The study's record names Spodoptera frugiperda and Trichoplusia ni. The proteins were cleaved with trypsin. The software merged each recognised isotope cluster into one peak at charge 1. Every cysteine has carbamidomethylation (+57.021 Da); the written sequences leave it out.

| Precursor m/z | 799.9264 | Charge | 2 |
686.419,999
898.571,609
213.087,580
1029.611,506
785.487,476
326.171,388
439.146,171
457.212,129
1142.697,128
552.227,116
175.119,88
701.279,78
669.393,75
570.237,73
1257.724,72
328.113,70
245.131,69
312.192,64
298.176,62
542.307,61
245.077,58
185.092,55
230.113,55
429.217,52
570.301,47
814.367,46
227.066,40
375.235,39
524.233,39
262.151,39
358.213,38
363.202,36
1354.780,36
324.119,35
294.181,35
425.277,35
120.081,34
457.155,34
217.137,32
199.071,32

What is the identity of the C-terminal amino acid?
Residue: arginine (R).

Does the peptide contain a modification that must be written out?
No reportable modification.

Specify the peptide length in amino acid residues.
The peptide is 14 residues long.

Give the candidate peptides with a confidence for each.
EDPDLMLVPTIISR
Confidence: confident

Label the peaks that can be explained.
y1+	175.119
internal DP-CO	185.092
internal DP	213.087
internal LM-CO	217.137
b2-H2O+	227.066
b2+	245.077
internal LM	245.131
y2+	262.151
internal PTI-H2O	294.181
internal VPT	298.176
internal PTI	312.192
b3-H2O+	324.119
internal PDL	326.171
internal DPD	328.113
internal LML	358.213
y3+	375.235
internal PTII	425.277
b4-H2O+	439.146
b4+	457.155
internal PDLM	457.212
b5-H2O+	552.227
b5+	570.237
y6-NH3+	669.393
y6+	686.419
b6+	701.279
y7+	785.487
b7+	814.367
y8+	898.571
y9+	1029.611
y10+	1142.697
y11+	1257.724
y12+	1354.780